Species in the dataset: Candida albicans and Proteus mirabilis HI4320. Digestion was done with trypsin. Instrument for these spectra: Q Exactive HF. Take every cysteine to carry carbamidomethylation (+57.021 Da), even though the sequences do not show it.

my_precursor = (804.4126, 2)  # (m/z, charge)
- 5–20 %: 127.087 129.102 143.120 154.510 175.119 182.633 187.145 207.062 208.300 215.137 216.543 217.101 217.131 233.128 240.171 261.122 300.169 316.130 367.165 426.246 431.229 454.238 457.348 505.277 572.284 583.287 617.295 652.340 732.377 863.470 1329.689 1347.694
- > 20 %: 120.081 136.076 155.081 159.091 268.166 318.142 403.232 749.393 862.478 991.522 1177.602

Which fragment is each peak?
120.08: F immonium
127.09: internal PG-CO
136.08: Y immonium
155.08: internal PG
159.09: W immonium
175.12: y_1
233.13: a_2
261.12: b_2
268.17: internal PGL
300.17: internal LW
316.13: internal WE
318.14: b_3
403.23: a_4
431.23: b_4
505.28: y_5
583.29: internal PGLWE
652.34: y_6
732.38: y_7-NH3
749.39: y_7
862.48: y_8
991.52: y_9
1177.60: y_10
1329.69: y_12-H2O
1347.69: y_12

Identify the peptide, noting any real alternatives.
YPGLWELPFGTTAR (prob. 99%)

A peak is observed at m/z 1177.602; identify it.
The peak at m/z 1177.602 is assigned to y_10, which represents the last 10 residues (WELPFGTTAR), charge 1+.